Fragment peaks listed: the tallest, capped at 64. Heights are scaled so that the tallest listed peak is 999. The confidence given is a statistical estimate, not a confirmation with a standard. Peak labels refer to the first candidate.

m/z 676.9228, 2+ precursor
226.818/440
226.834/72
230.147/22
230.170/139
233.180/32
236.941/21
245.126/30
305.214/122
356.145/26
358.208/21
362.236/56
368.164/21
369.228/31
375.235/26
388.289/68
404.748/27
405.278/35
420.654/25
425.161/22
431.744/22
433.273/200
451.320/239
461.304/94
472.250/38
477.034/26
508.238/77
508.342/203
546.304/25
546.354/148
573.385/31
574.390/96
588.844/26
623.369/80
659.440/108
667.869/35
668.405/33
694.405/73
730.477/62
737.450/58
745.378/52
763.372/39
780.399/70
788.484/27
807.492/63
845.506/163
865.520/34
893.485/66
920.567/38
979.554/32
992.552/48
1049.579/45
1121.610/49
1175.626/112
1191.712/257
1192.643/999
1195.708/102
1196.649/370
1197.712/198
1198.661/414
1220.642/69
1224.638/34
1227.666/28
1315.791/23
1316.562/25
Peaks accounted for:
y1	451.32
y2	508.34
y3	623.37
y4	694.41
y5	807.49
y6	920.57
b1	362.24
b2	433.27
b3	546.35
b4	659.44
b5	730.48
b6	845.51
a2	405.28
p-NH3^2+	668.41
whole tag	305.21
Match: (tmtpro)-GAILADGK(tmtpro)
ID confidence: 0.99
Modifications: a TMTpro tag on the N-terminus and a TMTpro tag on K8
Error: -0.7 ppm
Precursor neutral mass: 1351.831 Da
Order not shown by the fragments: none
Probable co-eluting peptide: (tmtpro)-GVIYAGNLSR, charge 2, m/z 677.39; its peaks: y3 375.24, b2 461.30, b3 574.39, b4 737.45, y7 780.40, y8 893.49, b7 979.55, y9 992.55

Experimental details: Protease used: trypsin. Which instrument? Orbitrap Fusion Lumos.